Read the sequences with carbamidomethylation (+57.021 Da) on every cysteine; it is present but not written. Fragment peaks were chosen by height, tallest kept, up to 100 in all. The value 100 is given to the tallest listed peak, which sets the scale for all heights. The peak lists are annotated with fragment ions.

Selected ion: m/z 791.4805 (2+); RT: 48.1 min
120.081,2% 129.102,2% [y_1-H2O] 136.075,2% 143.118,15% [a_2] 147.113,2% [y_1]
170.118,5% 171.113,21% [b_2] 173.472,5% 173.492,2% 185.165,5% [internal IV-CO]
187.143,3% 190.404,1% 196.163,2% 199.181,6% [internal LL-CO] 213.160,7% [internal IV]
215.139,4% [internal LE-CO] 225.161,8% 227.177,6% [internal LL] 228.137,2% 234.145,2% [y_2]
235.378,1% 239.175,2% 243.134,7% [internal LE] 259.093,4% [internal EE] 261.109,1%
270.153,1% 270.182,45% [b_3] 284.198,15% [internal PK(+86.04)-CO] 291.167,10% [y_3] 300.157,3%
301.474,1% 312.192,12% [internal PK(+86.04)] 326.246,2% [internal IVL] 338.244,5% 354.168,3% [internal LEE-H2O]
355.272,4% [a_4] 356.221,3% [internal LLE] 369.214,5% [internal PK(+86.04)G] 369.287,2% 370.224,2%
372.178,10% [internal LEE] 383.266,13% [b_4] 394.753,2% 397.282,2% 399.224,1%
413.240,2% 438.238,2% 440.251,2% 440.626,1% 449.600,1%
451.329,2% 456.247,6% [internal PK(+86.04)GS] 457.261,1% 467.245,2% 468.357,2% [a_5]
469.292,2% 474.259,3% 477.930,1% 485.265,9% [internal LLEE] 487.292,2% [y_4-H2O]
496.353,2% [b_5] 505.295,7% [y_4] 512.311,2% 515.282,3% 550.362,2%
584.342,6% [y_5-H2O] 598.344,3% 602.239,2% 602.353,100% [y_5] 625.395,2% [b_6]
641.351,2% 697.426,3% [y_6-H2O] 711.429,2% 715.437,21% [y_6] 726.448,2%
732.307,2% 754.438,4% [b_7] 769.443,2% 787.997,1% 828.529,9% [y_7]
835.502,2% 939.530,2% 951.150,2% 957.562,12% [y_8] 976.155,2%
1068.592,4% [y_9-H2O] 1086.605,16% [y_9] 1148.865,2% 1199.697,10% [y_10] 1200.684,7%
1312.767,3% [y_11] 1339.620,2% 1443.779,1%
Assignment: GIVLLEELLPK(+86.04)GSK
P(correct): 90%
PTMs: hydroxyisobutyrylation on K11
Monoisotopic mass: 1580.9389 Da
Precursor error: +4.8 ppm
Intensity explained: 79%
Cleavages seen: 12 of 13
Protein: Mitochondrial fission 1 protein (Fis1, Q9CQ92)
Residues: 54-67
Measured neutral mass: 1580.946 Da
Order not shown by the fragments: G1-I2

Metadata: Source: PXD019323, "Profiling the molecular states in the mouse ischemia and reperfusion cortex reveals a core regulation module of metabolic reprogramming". Species: Mus musculus. The peptides come from proteins digested with trypsin. Mass spectrometer: Q Exactive Plus. Fragmentation method: HCD.